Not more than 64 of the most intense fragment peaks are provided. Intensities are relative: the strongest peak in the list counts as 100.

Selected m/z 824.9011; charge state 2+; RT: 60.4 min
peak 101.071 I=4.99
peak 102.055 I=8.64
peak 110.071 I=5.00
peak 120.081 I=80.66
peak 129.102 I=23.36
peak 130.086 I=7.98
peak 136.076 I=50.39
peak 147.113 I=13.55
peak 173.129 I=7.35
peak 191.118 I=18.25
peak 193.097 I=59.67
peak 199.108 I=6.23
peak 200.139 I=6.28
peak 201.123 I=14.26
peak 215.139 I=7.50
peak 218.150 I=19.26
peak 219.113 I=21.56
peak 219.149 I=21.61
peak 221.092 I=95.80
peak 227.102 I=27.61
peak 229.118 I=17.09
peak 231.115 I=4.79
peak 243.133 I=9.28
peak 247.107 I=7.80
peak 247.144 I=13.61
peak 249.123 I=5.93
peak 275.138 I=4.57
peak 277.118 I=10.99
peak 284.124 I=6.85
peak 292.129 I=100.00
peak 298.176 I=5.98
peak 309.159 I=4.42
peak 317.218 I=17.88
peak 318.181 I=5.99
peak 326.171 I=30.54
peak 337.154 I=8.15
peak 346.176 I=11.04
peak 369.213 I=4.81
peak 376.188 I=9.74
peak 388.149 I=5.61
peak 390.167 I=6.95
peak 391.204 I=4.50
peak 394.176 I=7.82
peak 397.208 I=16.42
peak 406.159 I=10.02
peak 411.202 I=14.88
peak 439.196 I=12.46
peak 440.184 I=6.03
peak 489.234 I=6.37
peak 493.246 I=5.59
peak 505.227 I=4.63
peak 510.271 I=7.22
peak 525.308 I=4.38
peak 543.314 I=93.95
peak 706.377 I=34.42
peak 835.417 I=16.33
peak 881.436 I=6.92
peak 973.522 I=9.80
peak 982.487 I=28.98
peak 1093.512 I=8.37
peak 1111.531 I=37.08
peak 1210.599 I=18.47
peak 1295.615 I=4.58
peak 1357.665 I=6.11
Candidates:
#1 GYAFVEFEYPEVAK (0.99)
Molecular formula: C80H109N15O23
Calculated mass: 1647.7821 Da
Error: +3.4 ppm
Intensity explained: 88%
Backbone bonds with an ion: 11 of 13
Order not fixed by the main ion series: G1-Y2, P10-E11
Annotated peaks:
147.113	y1
218.150	y2
317.218	y3
543.314	y5
706.377	y6
835.417	y7
982.487	y8
1111.531	y9
1210.599	y10
1357.665	y11
221.092	b2
292.129	b3
439.196	b4
129.102	y1-H2O
130.086	y1-NH3
200.139	y2-H2O
201.123	y2-NH3
525.308	y5-H2O
1093.512	y9-H2O
193.097	a2
411.202	a4
191.118	AF-CO internal
199.108	PE-CO internal
219.113	AF internal
219.149	FV-CO internal
227.102	PE internal
229.118	VE internal
247.144	FV internal
249.123	EF-CO internal
277.118	EF internal
318.181	AFV internal
326.171	PEV internal
376.188	FVE internal
388.149	EFE-H2O internal
390.167	EYP internal
397.208	PEVA internal
406.159	EFE internal
440.184	FEY internal
489.234	YPEV internal
505.227	VEFE internal
102.055	immonium E
120.081	immonium F
136.076	immonium Y

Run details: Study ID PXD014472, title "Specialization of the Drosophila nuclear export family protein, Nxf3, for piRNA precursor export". Sample species: Drosophila melanogaster. Conditions of this sample: strain: w1118; material: ovary; genotype: wild type (control); time: 3-5 days old; treatment: Nxf3 immunoprecipitation; extract: anti-Nxf3 immunoprecipitate, on-bead trypsin digest. The enzyme used for digestion was trypsin. How were the spectra acquired? On Q Exactive HF, using HCD.